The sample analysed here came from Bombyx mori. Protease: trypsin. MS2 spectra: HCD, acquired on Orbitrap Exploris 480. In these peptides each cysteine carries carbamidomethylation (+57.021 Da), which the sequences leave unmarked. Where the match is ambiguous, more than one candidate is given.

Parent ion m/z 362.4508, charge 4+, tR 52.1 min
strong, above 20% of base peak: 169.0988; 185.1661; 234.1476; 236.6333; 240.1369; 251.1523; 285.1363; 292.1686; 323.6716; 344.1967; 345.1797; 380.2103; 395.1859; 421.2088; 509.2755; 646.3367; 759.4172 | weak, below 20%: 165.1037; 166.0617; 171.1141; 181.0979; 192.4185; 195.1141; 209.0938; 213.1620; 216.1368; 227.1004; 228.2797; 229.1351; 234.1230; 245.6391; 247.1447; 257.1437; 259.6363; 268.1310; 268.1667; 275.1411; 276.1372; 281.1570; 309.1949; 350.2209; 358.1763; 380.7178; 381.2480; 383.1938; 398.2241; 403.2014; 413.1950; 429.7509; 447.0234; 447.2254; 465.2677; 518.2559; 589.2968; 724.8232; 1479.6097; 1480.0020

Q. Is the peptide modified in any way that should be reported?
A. No.

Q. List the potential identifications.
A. YKEPAVIHFQSK
ID confidence: 99%

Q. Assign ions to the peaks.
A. 169.10 int PA; 171.11 int AV; 185.17 int VI-CO; 213.16 int VI; 216.14 y2-H2O; 234.15 y2; 251.15 int IH; 257.14 int HF-CO; 259.64 b4++; 268.17 int PAV; 275.14 b2-NH3; 276.14 int FQ; 285.14 int HF; 292.17 b2; 323.67 y5++; 344.20 y3-H2O; 345.18 y3-NH3; 350.22 int VIH; 380.21 y6++; 398.22 int IHF; 403.20 b3-H2O; 413.20 int HFQ; 421.21 b3; 429.75 y7++; 465.27 y8++; 509.28 y4; 518.26 b4; 589.30 b5; 646.34 y5; 759.42 y6

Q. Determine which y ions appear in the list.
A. y2, y4, y5, y6, y7 and y8.

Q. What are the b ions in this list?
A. b2, b3, b4 and b5.

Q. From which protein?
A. Vitellogenin (VG, Q27309), residues 947 to 958 (not unique: other genes encoding it, 1).

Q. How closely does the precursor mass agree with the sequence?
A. Using the theoretical m/z of 362.4490, one obtains an error of +5.1 ppm.